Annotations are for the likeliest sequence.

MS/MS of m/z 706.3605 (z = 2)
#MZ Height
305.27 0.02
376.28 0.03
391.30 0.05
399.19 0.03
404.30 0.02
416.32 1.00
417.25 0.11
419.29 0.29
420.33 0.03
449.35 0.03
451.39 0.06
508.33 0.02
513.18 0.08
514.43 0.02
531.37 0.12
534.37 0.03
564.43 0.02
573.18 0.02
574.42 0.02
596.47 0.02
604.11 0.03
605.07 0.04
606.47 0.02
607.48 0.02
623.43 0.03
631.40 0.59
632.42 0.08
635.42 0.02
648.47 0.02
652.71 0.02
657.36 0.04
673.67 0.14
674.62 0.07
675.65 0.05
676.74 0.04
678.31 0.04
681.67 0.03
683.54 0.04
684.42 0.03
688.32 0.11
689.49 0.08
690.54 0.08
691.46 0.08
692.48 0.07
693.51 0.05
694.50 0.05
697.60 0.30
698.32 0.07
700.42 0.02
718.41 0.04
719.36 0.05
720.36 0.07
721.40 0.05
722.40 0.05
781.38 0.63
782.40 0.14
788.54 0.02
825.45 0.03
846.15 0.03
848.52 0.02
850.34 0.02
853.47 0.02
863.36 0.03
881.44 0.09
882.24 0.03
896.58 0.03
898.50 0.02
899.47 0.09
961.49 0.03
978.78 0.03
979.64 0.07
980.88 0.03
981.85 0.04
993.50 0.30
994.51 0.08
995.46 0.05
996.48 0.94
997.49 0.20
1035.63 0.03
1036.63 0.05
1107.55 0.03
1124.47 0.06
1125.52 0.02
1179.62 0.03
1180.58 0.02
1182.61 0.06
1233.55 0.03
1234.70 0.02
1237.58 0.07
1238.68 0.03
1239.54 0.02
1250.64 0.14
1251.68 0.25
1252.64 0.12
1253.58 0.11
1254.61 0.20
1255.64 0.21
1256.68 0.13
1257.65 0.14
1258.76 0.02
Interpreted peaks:
416.32,y4
531.37,y5
781.38,y7
993.50,y9
419.29,b1
631.40,b3
718.41,b4
881.44,b5
996.48,b6
1124.47,b8
1237.58,b9
700.42,b4-18
863.36,b5-18
1107.55,b8-17
853.47,a5
697.60,parent-18^2+
417.25,y4 M+1
420.33,b1 M+1
632.42,b3 M+1
782.40,y7 M+1
994.51,y9 M+1
997.49,b6 M+1
1125.52,b8 M+1
1238.68,b9 M+1
ID: (tmtpro)-NPDSYN(deam)GAIR
Confidence in the match: 99%
Mods: a TMTpro tag on the N-terminus and deamidation on N6
Monoisotopic mass: 1410.7064 Da
Bond coverage: 7 of 9
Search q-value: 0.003
Stretches of unproven order: P2-D3, G7-A8

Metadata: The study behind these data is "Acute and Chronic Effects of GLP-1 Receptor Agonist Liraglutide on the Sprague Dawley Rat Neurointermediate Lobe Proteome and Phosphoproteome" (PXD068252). Taxon: Rattus norvegicus. Experimental condition: material: neurointermediate lobe of pituitary; strain: Sprague Dawley; fraction: 12. Protease for the digest: trypsin. How were the spectra acquired? On Orbitrap Fusion Lumos, using CID. Fragment tolerance: 0.5 m/z.